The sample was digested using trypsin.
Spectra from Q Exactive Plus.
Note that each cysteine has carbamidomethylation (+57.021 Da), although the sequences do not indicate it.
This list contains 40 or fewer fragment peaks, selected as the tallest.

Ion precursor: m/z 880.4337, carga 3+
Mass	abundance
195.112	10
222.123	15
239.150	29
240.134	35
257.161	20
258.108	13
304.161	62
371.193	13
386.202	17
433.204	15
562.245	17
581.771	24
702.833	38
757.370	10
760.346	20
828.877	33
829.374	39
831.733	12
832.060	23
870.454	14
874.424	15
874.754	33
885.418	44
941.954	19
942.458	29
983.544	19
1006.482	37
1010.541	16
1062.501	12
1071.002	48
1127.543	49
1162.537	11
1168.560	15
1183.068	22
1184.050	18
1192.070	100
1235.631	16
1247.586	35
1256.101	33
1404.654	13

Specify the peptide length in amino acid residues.
Length: 21 residues.

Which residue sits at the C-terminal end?
R, that is, arginine.

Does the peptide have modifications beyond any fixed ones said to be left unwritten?
None to report.

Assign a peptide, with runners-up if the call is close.
KQELEEILHDLESRVEEEEER
Probability: 0.99
Next best: n/a

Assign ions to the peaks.
1192.070 y19(2+) | 304.161 y2 | 1127.543 y18(2+) | 1071.002 y17(2+) | 885.418 y14(2+) | 829.374 y13(2+) isotope | 702.833 y11(2+) | 1006.482 y16(2+) | 240.134 b2-17 | 1247.586 y20-17(2+) | 1256.101 y20(2+) | 874.754 prec-17(3+) | 828.877 y13(2+) | 942.458 y15(2+) isotope | 239.150 b2-18 | 581.771 y9(2+) | 1183.068 y19-18(2+) | 257.161 b2 | 760.346 y12(2+) | 941.954 y15(2+) | 983.544 b8 | 386.202 b3 | 562.245 y4 | 1235.631 b10 | 433.204 y3 | 1168.560 b19(2+) | 874.424 prec-18(3+) | 870.454 b7 | 371.193 internal QEL | 1404.654 y11 | 258.108 internal QE | 1062.501 y17-17(2+) | 1162.537 y9 | 757.370 b6

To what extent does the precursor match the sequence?
We calculate m/z 880.4313, so the error is +2.7 ppm.

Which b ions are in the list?
b2, b3, b6, b7, b8, b10 and b19.

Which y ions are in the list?
y2, y3, y4, y9, y11, y12, y13, y14, y15, y16, y17, y18, y19 and y20.

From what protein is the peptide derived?
Myosin-10 (Myh10, Q61879), residues 917 to 937.